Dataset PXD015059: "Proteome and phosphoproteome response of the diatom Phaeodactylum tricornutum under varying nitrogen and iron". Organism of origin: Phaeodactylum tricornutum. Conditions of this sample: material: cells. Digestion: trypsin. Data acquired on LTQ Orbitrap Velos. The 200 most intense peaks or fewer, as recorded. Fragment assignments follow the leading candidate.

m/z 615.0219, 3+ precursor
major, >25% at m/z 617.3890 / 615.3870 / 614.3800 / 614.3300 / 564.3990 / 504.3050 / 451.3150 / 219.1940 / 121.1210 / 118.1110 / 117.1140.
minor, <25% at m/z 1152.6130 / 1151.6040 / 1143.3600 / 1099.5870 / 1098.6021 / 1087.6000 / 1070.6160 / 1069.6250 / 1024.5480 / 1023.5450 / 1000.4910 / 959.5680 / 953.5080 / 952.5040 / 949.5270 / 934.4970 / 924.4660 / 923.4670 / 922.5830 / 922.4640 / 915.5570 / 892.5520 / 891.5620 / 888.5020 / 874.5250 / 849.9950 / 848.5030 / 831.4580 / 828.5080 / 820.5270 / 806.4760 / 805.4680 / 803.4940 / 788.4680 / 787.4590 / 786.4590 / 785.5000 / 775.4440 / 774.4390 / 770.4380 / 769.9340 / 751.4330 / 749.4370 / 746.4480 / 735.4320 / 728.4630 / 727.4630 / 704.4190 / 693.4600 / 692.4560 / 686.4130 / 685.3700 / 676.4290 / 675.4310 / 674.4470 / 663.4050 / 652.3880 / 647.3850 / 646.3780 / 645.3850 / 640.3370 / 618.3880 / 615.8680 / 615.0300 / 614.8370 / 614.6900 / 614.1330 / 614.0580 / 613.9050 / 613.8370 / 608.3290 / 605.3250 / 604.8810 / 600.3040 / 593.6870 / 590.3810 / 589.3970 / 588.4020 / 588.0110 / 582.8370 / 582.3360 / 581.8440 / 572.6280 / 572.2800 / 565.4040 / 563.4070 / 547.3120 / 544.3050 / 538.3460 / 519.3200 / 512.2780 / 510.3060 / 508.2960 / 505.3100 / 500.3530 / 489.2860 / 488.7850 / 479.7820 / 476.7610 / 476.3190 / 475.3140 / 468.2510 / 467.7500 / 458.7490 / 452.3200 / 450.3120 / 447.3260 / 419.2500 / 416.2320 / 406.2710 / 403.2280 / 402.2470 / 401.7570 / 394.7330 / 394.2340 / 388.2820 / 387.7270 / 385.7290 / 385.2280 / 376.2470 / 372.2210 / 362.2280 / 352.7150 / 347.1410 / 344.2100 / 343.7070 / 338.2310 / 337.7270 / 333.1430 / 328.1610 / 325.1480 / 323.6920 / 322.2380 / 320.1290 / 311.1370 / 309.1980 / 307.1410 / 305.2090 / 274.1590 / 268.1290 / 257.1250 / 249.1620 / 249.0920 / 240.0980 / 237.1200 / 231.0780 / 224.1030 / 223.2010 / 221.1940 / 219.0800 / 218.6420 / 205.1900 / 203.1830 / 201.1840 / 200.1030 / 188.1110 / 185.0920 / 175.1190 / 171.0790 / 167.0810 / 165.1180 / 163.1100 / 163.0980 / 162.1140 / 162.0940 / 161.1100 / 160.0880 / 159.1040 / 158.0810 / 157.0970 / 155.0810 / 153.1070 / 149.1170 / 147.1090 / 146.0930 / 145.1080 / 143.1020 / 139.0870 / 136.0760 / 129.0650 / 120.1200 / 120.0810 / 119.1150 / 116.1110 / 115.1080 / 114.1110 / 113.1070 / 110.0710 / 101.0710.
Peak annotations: 451.32 = y1 +K(itraq8); 564.40 = y2 +I; 727.46 = y3 +Y; 828.51 = y4 +T; 1069.63 = y7 +GPS; 419.25 = b1 +(itraq8)-N; 547.31 = b2 +Q; 646.38 = b3 +V; 774.44 = b4 +Q; 831.46 = b5 +G; 519.32 = a2; 101.07 = immonium Q; 136.08 = immonium Y; 305.21 = tag ion; 113.11 = tag reporter; 114.11 = tag reporter; 115.11 = tag reporter; 116.11 = tag reporter; 117.11 = tag reporter; 118.11 = tag reporter; 119.12 = tag reporter; 120.12 = tag reporter; 121.12 = tag reporter; 452.32 = y1 iso1; 565.40 = y2 iso1; 647.39 = b3 iso1; 728.46 = y3 iso1; 775.44 = b4 iso1
Best candidate: (itraq8)-NQVQGPSTYIK(itraq8)
Confidence in the match: 99%
Modified residues: an iTRAQ 8-plex tag on the N-terminus and an iTRAQ 8-plex tag on K11
Chemical formula: C68[13C]14H135N21[15N]2O24
Calculated mass: 1842.0461 Da
Matched intensity: 32%
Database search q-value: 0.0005
Protein match: Enoyl reductase (ER) domain-containing protein (PHATRDRAFT_41413, B7GE58)
Protein positions: 286-296
Species: Phaeodactylum tricornutum